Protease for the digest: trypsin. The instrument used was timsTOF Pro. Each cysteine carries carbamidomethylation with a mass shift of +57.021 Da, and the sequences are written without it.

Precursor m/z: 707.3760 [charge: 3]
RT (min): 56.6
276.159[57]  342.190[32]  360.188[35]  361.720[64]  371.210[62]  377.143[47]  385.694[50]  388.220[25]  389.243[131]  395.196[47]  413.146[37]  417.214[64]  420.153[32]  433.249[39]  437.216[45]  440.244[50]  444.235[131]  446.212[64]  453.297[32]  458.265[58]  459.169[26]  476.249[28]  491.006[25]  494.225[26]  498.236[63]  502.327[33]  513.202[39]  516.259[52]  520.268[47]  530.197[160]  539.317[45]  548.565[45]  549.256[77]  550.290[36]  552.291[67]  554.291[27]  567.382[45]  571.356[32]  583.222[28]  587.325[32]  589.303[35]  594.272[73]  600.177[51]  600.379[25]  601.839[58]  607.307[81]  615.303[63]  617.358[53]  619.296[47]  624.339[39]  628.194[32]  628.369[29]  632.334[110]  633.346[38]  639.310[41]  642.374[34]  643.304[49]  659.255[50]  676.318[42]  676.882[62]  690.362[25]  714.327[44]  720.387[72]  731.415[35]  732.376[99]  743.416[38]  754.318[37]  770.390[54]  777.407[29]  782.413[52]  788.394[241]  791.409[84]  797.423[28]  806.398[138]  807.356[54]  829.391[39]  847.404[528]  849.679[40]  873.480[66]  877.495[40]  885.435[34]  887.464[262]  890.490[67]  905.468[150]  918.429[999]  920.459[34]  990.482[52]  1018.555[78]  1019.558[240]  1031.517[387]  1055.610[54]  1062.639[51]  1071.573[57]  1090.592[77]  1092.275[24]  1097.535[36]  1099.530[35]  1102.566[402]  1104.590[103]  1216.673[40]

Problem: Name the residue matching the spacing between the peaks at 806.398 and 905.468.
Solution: Difference 99.070, in line with valine (V) (residue mass 99.068).

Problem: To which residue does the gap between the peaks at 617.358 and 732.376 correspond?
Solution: The spacing of 115.018 matches aspartate (D), whose residue mass is 115.027.

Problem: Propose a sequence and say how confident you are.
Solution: VAQYGISSVIALADDDLIEK (firm)

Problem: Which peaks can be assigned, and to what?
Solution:
276.159 → y2+
389.243 → y3+
459.169 → int(DDDL)
502.327 → y4+
516.259 → y9++
615.303 → b6-NH3+
617.358 → y5+
632.334 → b6+
732.376 → y6+
788.394 → b8-H2O+
806.398 → b8+
829.391 → y7-H2O+
847.404 → y7+
887.464 → b9-H2O+
905.468 → b9+
918.429 → y8+
1018.555 → b10+
1031.517 → y9+
1071.573 → b11-H2O+
1102.566 → y10+

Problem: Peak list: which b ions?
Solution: b6, b8, b9 and b10.

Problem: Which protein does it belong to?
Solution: Uncharacterized protein (SAMN05444388_11124, A0A1M5T826), residues 26 to 45.

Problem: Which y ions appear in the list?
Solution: y2, y3, y4, y5, y6, y7, y8, y9 and y10.

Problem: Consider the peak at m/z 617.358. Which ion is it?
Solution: m/z: 617.358 | Ion: y5+ | Description: the last 5 residues (DLIEK), charge 1+